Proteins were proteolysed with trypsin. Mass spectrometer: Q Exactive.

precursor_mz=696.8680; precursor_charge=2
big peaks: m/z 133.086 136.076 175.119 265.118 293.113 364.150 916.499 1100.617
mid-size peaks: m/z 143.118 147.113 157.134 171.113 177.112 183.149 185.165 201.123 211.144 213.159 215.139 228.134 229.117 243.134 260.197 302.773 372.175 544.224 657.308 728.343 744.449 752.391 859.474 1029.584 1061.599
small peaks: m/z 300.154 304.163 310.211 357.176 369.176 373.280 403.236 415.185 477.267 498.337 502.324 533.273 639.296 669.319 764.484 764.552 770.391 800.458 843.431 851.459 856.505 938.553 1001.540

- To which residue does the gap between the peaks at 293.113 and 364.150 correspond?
  Measured gap 71.037 versus residue mass 71.037: a match to alanine (A).

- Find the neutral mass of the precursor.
  1391.721 Da, i.e. (m/z − 1.00728) × 2.

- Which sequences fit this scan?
  YEAIGN(deam)LEEILK, 99%

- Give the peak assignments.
  immonium Y: 136.08
internal-IG-CO: 143.12
y1: 147.11
internal-IG: 171.11
internal-N(deam)L-CO: 201.12
internal-LE-CO: 215.14
internal-N(deam)L: 229.12
internal-LE: 243.13
y2: 260.20
a2: 265.12
b2: 293.11
internal-AIGN(deam): 357.18
b3: 364.15
internal-LEE: 372.18
y3: 373.28
internal-GN(deam)LE: 415.19
y4: 502.32
y6: 744.45
y7: 859.47
y8: 916.50
y9: 1029.58
y10: 1100.62

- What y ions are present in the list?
  y1, y2, y3, y4, y6, y7, y8, y9 and y10.

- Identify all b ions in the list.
  b2 and b3.

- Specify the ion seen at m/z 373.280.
  The annotation at m/z 373.280 is y3, which stands for the last 3 residues (ILK), charge 1+.